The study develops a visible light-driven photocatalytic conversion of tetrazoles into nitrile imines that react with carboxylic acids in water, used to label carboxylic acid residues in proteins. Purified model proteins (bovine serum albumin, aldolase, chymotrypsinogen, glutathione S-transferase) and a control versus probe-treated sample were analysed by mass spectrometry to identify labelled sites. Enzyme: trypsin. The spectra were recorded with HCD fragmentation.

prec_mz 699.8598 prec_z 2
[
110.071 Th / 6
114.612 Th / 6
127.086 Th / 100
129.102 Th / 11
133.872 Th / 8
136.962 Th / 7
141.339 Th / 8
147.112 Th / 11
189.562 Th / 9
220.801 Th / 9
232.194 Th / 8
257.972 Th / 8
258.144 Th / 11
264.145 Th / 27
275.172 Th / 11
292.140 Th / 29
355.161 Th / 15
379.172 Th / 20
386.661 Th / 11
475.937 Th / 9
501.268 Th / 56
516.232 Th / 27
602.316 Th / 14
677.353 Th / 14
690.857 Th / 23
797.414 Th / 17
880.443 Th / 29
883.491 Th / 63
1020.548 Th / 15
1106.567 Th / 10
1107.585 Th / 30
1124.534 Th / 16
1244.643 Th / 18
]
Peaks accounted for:
- 147.11: y1
- 275.17: y2
- 501.27: y4
- 602.32: y5
- 883.49: y8
- 1020.55: y9
- 1107.59: y10
- 1244.64: y11
- 292.14: b2
- 379.17: b3
- 516.23: b4
- 797.41: b7
- 1124.53: b10
- 129.10: y1-H2O
- 258.14: y2-NH3
- 880.44: b8-H2O
- 127.09: a1
- 264.15: a2
- 690.86: p-H2O++
- 355.16: int. PEQ
- 110.07: imm(H)
Candidate peptides:
* (+57.02)-PHSHPALTPEQK | 75%
* PH(+57.02)SHPALTPEQK | 15%
The fragments leave the site open.
Source protein: Fructose-bisphosphate aldolase A (ALDOA, P00883) | Residues: 2-13 | Species: Oryctolagus cuniculus | Observed mass: 1397.705 Da